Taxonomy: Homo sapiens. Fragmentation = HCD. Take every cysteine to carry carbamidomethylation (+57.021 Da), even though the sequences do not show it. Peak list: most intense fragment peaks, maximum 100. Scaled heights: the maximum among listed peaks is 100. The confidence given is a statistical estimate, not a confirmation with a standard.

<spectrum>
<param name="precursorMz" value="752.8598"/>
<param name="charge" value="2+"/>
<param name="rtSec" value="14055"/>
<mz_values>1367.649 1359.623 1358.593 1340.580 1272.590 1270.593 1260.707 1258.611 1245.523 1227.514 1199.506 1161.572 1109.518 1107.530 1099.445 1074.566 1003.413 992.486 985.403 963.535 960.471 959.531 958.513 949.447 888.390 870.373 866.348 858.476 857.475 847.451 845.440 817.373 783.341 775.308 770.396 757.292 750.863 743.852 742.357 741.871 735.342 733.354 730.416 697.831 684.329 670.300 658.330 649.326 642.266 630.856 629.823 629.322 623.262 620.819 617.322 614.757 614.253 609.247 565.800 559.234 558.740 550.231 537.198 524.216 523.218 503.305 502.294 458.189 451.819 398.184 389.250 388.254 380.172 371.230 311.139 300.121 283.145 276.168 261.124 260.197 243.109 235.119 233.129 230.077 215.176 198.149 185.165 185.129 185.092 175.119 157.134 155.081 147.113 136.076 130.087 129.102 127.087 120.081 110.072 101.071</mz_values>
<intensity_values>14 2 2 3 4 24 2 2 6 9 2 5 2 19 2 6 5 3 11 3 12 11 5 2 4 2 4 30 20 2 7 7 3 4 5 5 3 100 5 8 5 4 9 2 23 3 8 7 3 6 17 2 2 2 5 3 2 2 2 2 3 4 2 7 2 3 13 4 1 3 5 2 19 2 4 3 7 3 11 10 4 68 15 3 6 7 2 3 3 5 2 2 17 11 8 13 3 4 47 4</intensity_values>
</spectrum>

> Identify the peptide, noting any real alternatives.
HPYFN[Deamidated]DLDNQIK (confidence 0.99)

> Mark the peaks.
147.113 = y1 | 260.197 = y2 | 388.254 = y3 | 502.294 = y4 | 617.322 = y5 | 730.416 = y6 | 845.440 = y7 | 960.471 = y8 | 1107.530 = y9 | 1270.593 = y10 | 1367.649 = y11 | 684.329 = y11(2+) | 235.119 = b2 | 398.184 = b3 | 775.308 = b6 | 888.390 = b7 | 1003.413 = b8 | 559.234 = b9(2+) | 1245.523 = b10 | 623.262 = b10(2+) | 1358.593 = b11 | 129.102 = y1-18 | 130.087 = y1-17 | 371.230 = y3-17 | 380.172 = b3-18 | 642.266 = b5-18 | 757.292 = b6-18 | 870.373 = b7-18 | 985.403 = b8-18 | 1099.445 = b9-18 | 550.231 = b9-18(2+) | 1227.514 = b10-18 | 614.253 = b10-18(2+) | 614.757 = b10-17(2+) | 1340.580 = b11-18 | 743.852 = parent-18(2+) | 230.077 = DN internal | 233.129 = PY-28 internal | 243.109 = NQ internal | 261.124 = PY internal | 283.145 = YF-28 internal | 311.139 = YF internal | 458.189 = DLDN internal | 523.218 = PYFN[Deamidated] internal | 101.071 = immonium Q | 110.072 = immonium H | 120.081 = immonium F | 136.076 = immonium Y